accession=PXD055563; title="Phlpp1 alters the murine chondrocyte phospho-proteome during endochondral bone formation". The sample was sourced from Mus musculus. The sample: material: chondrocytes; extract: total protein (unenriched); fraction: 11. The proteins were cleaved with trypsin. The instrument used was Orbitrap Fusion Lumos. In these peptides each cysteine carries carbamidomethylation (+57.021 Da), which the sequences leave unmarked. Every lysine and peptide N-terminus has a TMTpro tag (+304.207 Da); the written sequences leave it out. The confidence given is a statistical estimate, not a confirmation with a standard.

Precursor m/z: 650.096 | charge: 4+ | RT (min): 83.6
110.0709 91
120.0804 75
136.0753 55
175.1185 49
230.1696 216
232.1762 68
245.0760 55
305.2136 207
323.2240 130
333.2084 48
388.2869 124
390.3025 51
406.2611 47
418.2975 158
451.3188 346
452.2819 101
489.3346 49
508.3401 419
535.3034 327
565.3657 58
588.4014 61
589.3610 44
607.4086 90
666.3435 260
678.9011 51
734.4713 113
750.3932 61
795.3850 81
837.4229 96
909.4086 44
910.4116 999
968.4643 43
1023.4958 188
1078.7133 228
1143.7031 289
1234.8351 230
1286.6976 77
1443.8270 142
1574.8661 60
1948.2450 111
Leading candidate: TEMEDLMSSKDDVGK (high, 99%)
PTMs: only the fixed ones; Intensity explained: 56%; Bonds covered: 11 of 14; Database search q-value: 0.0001; From protein: Myosin-9 (Myh9, Q8VDD5); Position in protein: 1504-1518; Species: Mus musculus; Stretches of unproven order: S9-D12
Assignments:
m/z 910.41: b5+
m/z 508.34: y2+
m/z 451.32: y1+
m/z 535.30: b2+
m/z 666.34: b3+
m/z 305.21: intact tag
m/z 1023.50: b6+
m/z 1443.83: y8+
m/z 607.41: y3+
m/z 795.39: b4+
m/z 750.39: internal-SKDD
m/z 1574.87: y9+
m/z 245.08: internal-ED
m/z 678.90: y7++
m/z 406.26: b1+